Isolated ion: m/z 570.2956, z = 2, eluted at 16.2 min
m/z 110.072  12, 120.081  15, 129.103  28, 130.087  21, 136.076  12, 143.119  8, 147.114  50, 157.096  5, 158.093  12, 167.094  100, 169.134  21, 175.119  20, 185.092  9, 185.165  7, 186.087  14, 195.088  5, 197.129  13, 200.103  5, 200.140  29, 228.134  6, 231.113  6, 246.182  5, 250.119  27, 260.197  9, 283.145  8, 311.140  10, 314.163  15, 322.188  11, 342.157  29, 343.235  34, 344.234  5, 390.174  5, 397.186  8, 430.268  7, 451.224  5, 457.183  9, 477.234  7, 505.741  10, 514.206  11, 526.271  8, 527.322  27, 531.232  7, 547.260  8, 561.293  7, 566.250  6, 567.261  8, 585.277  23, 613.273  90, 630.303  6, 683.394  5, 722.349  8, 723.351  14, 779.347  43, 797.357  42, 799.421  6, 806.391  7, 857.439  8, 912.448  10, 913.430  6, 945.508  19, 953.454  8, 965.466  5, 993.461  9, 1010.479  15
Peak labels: 147.11 [y1]; 246.18 [y2]; 343.24 [y3]; 430.27 [y4]; 527.32 [y5]; 945.51 [y9]; 195.09 [b1]; 342.16 [b2]; 457.18 [b3]; 514.21 [b4]; 613.27 [b5]; 797.36 [b7]; 129.10 [y1-H2O]; 130.09 [y1-NH3]; 779.35 [b7-H2O]; 390.17 [b7-H2O²⁺]; 167.09 [a1]; 314.16 [a2]; 585.28 [a5]; 561.29 [p-H2O²⁺]; 157.10 [internal-GV]; 169.13 [internal-VP-CO]; 185.09 [internal-PS]; 197.13 [internal-VP]; 110.07 [immonium H]; 120.08 [immonium F]
Sequences that fit:
1) (cam)-HFDGVPSPVK, toss-up
2) H(cam)FDGVPSPVK, toss-up
These differ only in where the modification sits.

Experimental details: Digested with trypsin. Spectra from Q Exactive HF, fragmentation method HCD.